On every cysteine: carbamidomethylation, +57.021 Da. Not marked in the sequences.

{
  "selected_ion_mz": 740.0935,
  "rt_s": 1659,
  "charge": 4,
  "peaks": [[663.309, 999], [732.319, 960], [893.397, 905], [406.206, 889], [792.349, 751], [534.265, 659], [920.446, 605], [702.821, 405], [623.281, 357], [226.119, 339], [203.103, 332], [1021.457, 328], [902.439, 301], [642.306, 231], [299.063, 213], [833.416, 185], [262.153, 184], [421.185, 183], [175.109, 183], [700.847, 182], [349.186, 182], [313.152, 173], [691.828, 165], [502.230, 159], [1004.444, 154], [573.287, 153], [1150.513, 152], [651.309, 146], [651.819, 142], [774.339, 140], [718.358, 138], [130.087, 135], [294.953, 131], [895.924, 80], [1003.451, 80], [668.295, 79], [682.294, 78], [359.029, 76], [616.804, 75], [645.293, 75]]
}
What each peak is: 663.309 -> y(6)+ | 893.397 -> y(8)+ | 406.206 -> y(4)+ | 792.349 -> y(7)+ | 534.265 -> y(5)+ | 920.446 -> b(9)+ | 623.281 -> b(6)+ | 226.119 -> PQ internal | 203.103 -> b(2)+ | 1021.457 -> y(9)+ | 902.439 -> b(9)-H2O+ | 833.416 -> b(8)+ | 262.153 -> y(2)+ | 421.185 -> PDHA internal | 175.109 -> a(2)+ | 700.847 -> b(14)-H2O++ | 349.186 -> y(3)+ | 313.152 -> SPQ internal | 502.230 -> y(9)-H2O++ | 1004.444 -> y(9)-NH3+ | 573.287 -> b(11)++ | 1150.513 -> y(10)+ | 651.309 -> b(13)-H2O++ | 774.339 -> y(7)-H2O+ | 895.924 -> b(19)-NH3++ | 1003.451 -> y(9)-H2O+ | 682.294 -> y(13)-H2O++ | 616.804 -> b(12)++ | 645.293 -> y(6)-H2O+
Likeliest peptide: TTPDHAPLSPQSSVASSGSEQTEEQGSSR (confidence 99%)
Modifications: none; Share of listed intensity explained: 77%; Backbone bonds with an ion: 15 of 28; Order not fixed by the main ion series: P3-A6, P7-L8, P10-Q11, S13-S19, S28-R29

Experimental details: Taxon: Homo sapiens. Fragmented using HCD.